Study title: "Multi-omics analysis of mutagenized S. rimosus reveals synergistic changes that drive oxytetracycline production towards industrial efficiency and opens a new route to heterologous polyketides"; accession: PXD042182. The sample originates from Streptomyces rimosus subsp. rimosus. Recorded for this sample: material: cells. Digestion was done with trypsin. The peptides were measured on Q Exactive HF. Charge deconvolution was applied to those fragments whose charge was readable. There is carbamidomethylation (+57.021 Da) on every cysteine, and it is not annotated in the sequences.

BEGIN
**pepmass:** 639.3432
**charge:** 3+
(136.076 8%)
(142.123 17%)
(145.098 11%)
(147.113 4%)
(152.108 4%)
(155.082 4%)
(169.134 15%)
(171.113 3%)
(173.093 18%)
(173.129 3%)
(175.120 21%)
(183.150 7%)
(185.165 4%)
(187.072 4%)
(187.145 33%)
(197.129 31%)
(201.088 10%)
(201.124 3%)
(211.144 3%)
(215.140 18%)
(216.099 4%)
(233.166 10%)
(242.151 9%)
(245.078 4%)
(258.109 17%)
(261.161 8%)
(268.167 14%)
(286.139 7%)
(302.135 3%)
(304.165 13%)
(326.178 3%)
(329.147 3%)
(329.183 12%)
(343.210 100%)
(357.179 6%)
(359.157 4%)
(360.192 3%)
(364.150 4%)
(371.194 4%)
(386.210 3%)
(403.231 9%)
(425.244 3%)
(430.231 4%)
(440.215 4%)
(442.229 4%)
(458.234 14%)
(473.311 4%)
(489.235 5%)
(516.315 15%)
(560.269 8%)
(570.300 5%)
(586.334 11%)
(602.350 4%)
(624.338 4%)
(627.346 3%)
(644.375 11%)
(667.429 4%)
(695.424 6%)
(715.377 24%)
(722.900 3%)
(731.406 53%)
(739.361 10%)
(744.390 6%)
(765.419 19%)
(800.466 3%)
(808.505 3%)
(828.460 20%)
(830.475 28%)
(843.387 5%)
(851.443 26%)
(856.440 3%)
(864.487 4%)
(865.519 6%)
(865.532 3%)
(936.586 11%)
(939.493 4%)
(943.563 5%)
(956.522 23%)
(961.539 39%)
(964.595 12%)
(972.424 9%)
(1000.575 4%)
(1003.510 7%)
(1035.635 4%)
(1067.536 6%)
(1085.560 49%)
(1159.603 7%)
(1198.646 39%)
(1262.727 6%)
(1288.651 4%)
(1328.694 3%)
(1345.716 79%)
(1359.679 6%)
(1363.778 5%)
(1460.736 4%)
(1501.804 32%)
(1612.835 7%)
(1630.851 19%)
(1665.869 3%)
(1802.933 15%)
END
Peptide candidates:
1) ITAEGVFLEQLEKDPAR (99%)
Modified residues: none
Calculated monoisotopic mass: 1915.0051 Da
Explained intensity: 60%
Bond coverage: 15 of 16
Organism: Streptomyces rimosus
Observed mass: 1915.008 Da
Marked peaks: 145.098 = internal TA-CO, 155.082 = internal TA-H2O, 173.093 = internal TA, 175.120 = y1+, 187.072 = internal EG, 187.145 = a2+, 197.129 = b2-H2O+, 201.088 = internal AE, 215.140 = b2+, 233.166 = internal FL-CO, 242.151 = internal QL, 258.109 = internal EQ, 261.161 = internal FL, 268.167 = b3-H2O+, 286.139 = internal EGV, 302.135 = internal TAE, 304.165 = internal GVF, 343.210 = y3+, 357.179 = internal AEGV, 359.157 = internal TAEG, 371.194 = internal LEQ, 458.234 = y4+, 586.334 = y5+, 715.377 = y6+, 722.900 = y12++, 828.460 = y7+, 851.443 = y15++, 939.493 = y8-NH3+, 956.522 = y8+, 1085.560 = y9+, 1198.646 = y10+, 1328.694 = y11-NH3+, 1345.716 = y11+, 1501.804 = y13+, 1612.835 = y14-H2O+, 1630.851 = y14+, 1802.933 = y16+